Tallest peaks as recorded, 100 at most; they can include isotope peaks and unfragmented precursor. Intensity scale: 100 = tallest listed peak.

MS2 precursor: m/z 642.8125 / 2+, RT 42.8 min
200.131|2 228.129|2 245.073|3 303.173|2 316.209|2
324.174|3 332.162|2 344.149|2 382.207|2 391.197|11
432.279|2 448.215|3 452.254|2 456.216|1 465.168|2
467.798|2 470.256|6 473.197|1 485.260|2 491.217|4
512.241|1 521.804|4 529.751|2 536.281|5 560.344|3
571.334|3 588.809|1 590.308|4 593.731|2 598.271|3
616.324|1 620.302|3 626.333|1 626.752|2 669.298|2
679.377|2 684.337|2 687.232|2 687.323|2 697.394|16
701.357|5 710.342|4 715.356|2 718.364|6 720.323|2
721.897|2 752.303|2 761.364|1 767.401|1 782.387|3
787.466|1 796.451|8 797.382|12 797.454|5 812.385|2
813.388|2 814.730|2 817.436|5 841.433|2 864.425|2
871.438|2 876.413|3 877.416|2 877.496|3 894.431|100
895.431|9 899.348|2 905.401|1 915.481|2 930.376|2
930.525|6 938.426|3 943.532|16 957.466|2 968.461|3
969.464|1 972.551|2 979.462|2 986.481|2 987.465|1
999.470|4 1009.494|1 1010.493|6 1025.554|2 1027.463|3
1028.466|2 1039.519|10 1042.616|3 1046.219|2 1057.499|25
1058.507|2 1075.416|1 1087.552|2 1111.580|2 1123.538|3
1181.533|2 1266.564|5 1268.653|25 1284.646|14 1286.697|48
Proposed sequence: NLYPSSSPYTR
Reliability: 0.99
Modified residues: none
Elemental formula: C57H85N15O19
Precursor error: -3.2 ppm
Explained intensity: 34%
Bond coverage: 5 of 10
Neutral mass: 1283.610 Da
Order taken from the database: N1-L2, P8-R11
What each peak is: {"894.43": "y8", "1057.50": "y9", "797.38": "y7", "391.20": "b3", "895.43": "y8 M+1", "536.28": "y4", "710.34": "y6", "876.41": "y8-H2O", "1058.51": "y9 M+1", "877.42": "y8-H2O M+1"}

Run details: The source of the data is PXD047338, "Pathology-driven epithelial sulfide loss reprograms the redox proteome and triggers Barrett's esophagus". Sampled organism(s): Homo sapiens. Proteolytic enzyme: trypsin. Recorded on timsTOF Pro 2.